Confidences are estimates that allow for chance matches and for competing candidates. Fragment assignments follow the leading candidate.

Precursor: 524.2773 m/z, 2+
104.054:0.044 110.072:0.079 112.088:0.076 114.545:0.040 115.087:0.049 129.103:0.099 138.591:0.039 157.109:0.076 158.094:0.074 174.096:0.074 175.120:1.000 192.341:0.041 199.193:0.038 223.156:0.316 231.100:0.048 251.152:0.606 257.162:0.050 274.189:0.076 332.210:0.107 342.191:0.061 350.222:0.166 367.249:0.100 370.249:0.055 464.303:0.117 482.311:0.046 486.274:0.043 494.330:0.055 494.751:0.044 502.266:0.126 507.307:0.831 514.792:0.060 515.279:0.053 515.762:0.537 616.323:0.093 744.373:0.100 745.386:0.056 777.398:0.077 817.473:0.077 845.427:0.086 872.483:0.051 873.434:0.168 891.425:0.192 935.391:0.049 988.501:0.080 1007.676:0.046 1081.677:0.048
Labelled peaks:
  104.054 immonium M
  112.088 immonium R-17
  157.109 y1-18
  158.094 y1-17
  175.120 y1
  515.762 prec-17^2+
  616.323 b5
  744.373 b6
  777.398 y6
  845.427 a7
  873.434 b7
  891.425 y7
Peptide call: RNTLMQER, 99%
Theoretical neutral mass: 1046.5291 Da
Intensity explained: 40%
Bonds covered: 5 of 7

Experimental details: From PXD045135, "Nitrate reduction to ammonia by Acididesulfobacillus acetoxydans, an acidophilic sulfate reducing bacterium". Species sampled: Acididesulfobacillus acetoxydans. The sample: strain: DSM 29876; material: cells; medium: anoxic basal medium with glycerol and yeast extract; time: mid-exponential phase; treatment: sulfate as electron acceptor (20 mM sulfate). The proteins were cleaved with trypsin. MS/MS on Orbitrap Exploris 480, fragmentation by HCD.